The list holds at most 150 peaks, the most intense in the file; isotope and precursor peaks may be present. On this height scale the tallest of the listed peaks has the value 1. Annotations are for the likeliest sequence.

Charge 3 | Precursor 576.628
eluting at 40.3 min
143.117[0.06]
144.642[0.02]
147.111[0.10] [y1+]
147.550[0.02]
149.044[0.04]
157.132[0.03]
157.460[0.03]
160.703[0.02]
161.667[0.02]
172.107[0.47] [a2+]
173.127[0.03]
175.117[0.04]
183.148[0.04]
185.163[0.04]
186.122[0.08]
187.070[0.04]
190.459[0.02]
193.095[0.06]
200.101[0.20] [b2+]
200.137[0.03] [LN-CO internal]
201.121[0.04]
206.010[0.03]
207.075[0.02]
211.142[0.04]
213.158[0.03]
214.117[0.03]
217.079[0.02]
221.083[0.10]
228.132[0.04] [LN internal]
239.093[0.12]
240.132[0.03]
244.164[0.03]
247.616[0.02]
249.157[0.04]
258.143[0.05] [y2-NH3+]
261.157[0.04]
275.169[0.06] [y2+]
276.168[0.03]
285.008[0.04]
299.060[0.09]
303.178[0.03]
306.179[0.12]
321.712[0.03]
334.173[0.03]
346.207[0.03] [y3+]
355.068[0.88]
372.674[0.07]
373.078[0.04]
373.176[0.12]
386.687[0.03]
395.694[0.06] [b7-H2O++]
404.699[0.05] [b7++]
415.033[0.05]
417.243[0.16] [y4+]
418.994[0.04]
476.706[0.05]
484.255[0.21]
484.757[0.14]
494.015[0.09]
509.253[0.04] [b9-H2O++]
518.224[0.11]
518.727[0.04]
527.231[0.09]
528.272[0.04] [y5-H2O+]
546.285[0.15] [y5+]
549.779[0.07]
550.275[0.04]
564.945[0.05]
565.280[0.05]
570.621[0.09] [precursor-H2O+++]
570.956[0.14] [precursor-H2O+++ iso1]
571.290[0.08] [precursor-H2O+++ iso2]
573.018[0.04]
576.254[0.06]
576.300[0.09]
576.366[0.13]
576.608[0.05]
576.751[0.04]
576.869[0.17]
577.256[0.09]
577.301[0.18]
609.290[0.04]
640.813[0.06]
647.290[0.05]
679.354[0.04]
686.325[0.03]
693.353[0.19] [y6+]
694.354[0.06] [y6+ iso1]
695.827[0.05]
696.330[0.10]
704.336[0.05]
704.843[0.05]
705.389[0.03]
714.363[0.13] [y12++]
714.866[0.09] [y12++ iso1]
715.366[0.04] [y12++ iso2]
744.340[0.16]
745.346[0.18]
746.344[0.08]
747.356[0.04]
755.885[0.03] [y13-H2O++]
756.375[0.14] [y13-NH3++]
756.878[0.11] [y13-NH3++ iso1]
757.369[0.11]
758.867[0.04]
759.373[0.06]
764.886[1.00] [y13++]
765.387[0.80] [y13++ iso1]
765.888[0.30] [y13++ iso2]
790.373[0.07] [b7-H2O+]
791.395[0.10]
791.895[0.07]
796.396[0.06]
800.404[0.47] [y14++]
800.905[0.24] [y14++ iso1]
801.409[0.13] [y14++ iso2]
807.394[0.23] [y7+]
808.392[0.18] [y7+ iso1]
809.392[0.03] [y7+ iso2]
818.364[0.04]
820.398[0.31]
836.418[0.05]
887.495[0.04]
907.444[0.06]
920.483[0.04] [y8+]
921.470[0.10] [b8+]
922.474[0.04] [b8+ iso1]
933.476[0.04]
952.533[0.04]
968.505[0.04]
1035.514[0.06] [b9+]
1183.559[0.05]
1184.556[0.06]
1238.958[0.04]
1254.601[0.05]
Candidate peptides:
1. (cam)-AATSRYTLNFEAAQK	strong
PTMs: carbamidomethylation on the N-terminus
Source protein: Versican core protein (VCAN, P13611)
Taxon: Homo sapiens
Neutral mass: 1726.862 Da

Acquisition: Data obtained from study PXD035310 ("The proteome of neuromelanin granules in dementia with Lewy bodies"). Biological source: Homo sapiens. The enzyme used for digestion was trypsin. Acquired on Orbitrap Fusion Lumos with HCD.